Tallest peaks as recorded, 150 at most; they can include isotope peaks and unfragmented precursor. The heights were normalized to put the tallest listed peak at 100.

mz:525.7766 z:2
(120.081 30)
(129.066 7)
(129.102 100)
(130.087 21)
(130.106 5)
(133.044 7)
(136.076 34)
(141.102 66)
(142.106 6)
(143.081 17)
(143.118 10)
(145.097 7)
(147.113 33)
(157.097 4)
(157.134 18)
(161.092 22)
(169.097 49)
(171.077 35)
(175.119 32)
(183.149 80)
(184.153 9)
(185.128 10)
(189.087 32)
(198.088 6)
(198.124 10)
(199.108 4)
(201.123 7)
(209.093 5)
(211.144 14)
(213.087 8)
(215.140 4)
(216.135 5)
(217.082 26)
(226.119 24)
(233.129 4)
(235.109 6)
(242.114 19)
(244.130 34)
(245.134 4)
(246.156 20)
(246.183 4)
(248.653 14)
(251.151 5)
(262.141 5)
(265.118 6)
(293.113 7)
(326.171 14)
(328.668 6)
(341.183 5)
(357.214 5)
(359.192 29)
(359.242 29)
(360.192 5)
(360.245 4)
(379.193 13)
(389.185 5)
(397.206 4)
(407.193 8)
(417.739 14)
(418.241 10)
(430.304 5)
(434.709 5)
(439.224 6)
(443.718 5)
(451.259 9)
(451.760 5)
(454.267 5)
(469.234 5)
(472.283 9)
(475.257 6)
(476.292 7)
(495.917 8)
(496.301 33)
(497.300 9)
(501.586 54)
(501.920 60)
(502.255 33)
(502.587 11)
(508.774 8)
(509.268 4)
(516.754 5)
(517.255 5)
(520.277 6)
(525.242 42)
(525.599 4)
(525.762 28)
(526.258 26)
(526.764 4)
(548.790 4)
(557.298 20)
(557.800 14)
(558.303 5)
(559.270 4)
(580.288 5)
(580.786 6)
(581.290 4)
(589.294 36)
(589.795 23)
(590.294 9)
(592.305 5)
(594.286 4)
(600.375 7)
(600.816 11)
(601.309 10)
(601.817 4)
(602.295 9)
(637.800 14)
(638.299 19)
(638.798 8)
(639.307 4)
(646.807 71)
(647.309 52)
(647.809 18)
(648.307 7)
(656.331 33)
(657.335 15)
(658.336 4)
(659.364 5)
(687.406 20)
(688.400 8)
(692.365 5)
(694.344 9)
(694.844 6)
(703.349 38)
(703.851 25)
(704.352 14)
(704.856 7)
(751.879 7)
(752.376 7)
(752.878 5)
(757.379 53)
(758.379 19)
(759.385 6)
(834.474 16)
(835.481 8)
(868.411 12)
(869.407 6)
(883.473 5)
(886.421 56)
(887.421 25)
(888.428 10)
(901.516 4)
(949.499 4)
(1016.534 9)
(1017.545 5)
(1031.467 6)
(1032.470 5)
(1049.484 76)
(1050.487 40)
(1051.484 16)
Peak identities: 147.11 (y1); 262.14 (y2); 359.19 (y3); 472.28 (y4); 600.38 (y5); 687.41 (y6); 834.47 (y7); 417.74 (y7 2+); 949.50 (y8); 475.26 (y8 2+); 217.08 (b2); 692.37 (b6); 129.10 (y1-H2O); 130.09 (y1-NH3); 244.13 (y2-H2O); 341.18 (y3-H2O); 454.27 (y4-H2O); 886.42 (b8-H2O); 443.72 (b8-H2O 2+); 189.09 (a2); 120.08 (F immonium); 130.11 (y1-H2O M+1); 245.13 (y2-H2O M+1); 360.19 (y3 M+1); 418.24 (y7 2+ M+1); 835.48 (y7 M+1); 887.42 (b8-H2O M+1); 888.43 (b8-H2O M+2)
Best candidate: TDFSKLPDK (confident)
Mods: none; Calculated mass: 1049.5393 Da; Share of listed intensity explained: 22%; Bond coverage: 8 of 8; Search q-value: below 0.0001; Observed mass: 1049.539 Da; Order not shown by the fragments: none
Likely interfering peptide: APIDKYETC[Carbamidomethyl]HLAR (3+, m/z 525.26): 169.10 (b2); 175.12 (y1); 246.16 (y2); 359.24 (y3); 496.30 (y4); 656.33 (y5); 757.38 (y6); 1049.48 (y8)

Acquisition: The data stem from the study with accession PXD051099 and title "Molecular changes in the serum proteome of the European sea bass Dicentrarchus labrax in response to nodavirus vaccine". Material from Dicentrarchus labrax was analysed. Recorded for this sample: material: blood serum. Cleavage enzyme: trypsin. Instrument = Orbitrap Exploris 480.